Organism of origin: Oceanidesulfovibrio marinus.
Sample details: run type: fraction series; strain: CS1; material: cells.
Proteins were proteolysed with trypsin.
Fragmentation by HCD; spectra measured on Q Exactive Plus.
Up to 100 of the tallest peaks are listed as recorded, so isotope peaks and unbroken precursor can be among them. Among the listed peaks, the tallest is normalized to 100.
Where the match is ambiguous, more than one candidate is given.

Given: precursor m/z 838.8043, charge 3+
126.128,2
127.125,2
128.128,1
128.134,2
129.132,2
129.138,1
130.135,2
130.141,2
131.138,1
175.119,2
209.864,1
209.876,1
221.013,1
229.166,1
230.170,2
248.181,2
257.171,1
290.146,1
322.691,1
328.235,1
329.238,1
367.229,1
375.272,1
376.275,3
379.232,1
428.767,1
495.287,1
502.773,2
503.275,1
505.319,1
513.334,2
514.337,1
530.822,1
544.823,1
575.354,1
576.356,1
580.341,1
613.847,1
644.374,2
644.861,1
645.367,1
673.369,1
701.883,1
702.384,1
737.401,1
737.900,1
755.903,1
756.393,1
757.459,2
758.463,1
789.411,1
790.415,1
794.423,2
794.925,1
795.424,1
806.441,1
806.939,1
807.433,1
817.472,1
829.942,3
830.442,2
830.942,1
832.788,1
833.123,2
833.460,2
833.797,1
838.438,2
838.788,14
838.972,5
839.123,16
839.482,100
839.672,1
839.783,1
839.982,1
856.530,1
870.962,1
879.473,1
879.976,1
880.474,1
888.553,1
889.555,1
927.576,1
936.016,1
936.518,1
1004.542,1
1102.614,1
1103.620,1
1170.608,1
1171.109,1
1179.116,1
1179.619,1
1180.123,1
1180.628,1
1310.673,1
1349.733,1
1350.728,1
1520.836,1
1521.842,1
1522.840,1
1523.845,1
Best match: unassigned
Neutral mass: 2513.391 Da